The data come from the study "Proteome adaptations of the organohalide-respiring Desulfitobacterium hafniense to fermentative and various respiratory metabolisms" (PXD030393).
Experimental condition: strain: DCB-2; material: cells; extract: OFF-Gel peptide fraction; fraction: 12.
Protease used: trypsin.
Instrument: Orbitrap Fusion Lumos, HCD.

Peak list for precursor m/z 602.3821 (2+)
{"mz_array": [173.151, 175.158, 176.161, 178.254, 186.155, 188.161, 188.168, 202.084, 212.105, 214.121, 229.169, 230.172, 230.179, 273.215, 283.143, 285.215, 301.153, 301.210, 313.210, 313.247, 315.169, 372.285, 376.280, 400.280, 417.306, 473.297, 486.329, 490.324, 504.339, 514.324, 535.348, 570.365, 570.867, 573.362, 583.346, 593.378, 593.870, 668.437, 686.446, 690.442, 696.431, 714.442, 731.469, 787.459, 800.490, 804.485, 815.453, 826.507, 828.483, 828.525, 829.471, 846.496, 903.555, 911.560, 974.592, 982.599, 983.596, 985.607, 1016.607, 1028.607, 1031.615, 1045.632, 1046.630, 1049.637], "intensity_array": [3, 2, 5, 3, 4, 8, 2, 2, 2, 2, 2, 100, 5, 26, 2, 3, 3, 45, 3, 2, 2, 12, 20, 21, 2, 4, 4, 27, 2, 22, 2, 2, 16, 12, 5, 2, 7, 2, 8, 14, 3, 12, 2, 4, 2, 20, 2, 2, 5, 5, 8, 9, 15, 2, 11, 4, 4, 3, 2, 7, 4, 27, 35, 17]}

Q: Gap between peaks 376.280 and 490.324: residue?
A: Spacing 114.044 -> asparagine (N), residue mass 114.043.

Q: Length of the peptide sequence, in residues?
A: Residues: 7.

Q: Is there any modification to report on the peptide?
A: Yes, it bears a TMT 6/10/11-plex tag on the N-terminus and a TMT 6/10/11-plex tag on K7.

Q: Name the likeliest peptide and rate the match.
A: [TMT6plex]-AVNSINK[TMT6plex]
Chance of being right: 0.95
Could also be: none found

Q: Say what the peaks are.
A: int NS = 202.084, int VN = 214.121, cleaved tag = 230.172, a_1 = 273.215, int VNS-H2O = 283.143, int VNS = 301.153, b_1 = 301.210, int NSI = 315.169, a_2 = 372.285, y_1 = 376.280, b_2 = 400.280, y_2-NH3 = 473.297, a_3 = 486.329, y_2 = 490.324, b_3 = 514.324, b_4-H2O = 583.346, p-H2O++ = 593.378, p-NH3++ = 593.870, a_5 = 686.446, y_4 = 690.442, b_5-H2O = 696.431, b_5 = 714.442, y_5-NH3 = 787.459, a_6 = 800.490, y_5 = 804.485, b_6 = 828.483, y_6 = 903.555

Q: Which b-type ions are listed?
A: b1, b2, b3, b5 and b6.

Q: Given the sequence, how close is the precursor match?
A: The error is +8.9 ppm, given a calculated m/z of 602.3767.

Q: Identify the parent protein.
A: HI0933 family protein (Dhaf_3399, B8FPI5), residues 322 to 328.